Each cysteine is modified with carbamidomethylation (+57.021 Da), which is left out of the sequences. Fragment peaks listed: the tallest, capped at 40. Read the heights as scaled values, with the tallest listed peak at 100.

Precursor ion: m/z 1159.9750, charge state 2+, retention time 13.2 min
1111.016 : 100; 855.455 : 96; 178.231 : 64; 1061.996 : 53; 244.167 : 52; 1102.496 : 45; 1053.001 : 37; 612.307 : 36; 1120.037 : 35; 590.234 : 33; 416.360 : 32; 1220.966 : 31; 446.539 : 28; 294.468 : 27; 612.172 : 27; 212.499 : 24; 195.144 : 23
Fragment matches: y2 244.167 | b6 590.234 | y8 855.455
Suggested sequence: ATTDNSPS(ph)S(ph)KAEDGPAKEEPK (speculative, 35%); alternatively ATTDNS(ph)PSS(ph)KAEDGPAKEEPK (speculative, 5%)
Same sequence; the site is what is uncertain.
Measured neutral mass: 2317.935 Da

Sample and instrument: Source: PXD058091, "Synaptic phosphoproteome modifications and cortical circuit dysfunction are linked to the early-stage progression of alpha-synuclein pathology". Species sampled: Mus musculus. The sample: strain: C57; material: sensorimotor cortex homogenate; treatment: alpha-synuclein preformed fibrils; time: 3 months post-injection; extract: phosphopeptide enrichment (PolyMAC). Digestion protease: trypsin. Fragmentation was carried out by HCD, with Orbitrap Fusion Lumos as the instrument.